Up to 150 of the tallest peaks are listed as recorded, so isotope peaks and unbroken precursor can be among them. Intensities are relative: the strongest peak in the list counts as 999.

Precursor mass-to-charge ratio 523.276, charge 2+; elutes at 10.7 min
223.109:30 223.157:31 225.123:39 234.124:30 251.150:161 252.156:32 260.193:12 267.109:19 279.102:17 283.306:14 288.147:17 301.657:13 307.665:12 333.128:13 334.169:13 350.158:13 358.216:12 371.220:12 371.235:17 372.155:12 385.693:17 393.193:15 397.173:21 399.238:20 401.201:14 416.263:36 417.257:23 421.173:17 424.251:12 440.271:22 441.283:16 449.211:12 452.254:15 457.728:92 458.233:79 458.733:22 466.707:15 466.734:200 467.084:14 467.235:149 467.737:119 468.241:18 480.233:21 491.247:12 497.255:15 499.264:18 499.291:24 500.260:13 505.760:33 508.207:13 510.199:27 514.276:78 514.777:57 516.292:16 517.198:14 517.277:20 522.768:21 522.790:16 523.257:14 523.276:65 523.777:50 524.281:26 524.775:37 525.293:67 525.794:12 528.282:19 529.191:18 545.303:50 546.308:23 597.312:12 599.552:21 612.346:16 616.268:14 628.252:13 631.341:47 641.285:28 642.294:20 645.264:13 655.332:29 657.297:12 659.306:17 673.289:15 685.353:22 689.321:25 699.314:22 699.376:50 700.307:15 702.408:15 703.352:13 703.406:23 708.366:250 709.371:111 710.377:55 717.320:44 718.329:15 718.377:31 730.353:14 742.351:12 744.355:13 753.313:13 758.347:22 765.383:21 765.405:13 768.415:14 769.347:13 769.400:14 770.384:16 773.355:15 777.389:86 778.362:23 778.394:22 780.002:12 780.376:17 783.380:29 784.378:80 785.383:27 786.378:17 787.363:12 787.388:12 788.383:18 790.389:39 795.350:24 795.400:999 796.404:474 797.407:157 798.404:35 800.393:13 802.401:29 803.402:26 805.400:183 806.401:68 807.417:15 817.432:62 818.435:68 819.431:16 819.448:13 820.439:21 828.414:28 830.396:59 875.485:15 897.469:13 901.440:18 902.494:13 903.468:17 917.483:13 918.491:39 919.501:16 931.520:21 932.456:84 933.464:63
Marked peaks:
* 223.157 = a(2)
* 251.150 = b(2)
* 252.156 = b(2) isotope
* 399.238 = y(3)-17
* 416.263 = y(3)
* 421.173 = int YEQ
* 457.728 = y(7)-18^2
* 458.233 = y(7)-18^2 isotope
* 458.733 = y(7)-18^2 2nd isotope
* 466.734 = y(7)^2
* 467.235 = y(7)^2 isotope
* 467.737 = y(7)^2 2nd isotope
* 468.241 = y(7)^2 3rd isotope
* 508.207 = int SYEQ
* 514.276 = prec-18^2
* 514.777 = prec-18^2 isotope
* 523.276 = prec^2
* 523.777 = prec^2 isotope
* 524.281 = prec^2 2nd isotope
* 528.282 = y(4)-17
* 545.303 = y(4)
* 546.308 = y(4) isotope
* 708.366 = y(5)
* 709.371 = y(5) isotope
* 710.377 = y(5) 2nd isotope
* 730.353 = a(6)
* 758.347 = b(6)
* 777.389 = y(6)-18
* 778.362 = y(6)-17
* 778.394 = y(6)-18 isotope
* 795.400 = y(6)
* 796.404 = y(6) isotope
* 797.407 = y(6) 2nd isotope
* 798.404 = y(6) 3rd isotope
* 932.456 = y(7)
* 933.464 = y(7) isotope
Possible identities:
1. IHSYEQIR [0.99]
PTMs: none
Molecular formula: C46H72N14O14
Theoretical neutral mass: 1044.5352 Da
Residues whose order the peaks leave open: I7-R8

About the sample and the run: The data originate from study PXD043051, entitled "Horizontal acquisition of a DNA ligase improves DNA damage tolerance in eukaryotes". The sample was taken from Adineta vaga. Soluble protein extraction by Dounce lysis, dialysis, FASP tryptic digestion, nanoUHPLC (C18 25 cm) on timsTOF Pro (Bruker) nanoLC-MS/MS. Sample conditions: material: whole animal soluble protein extract. Digest: trypsin. Acquisition instrument: timsTOF Pro.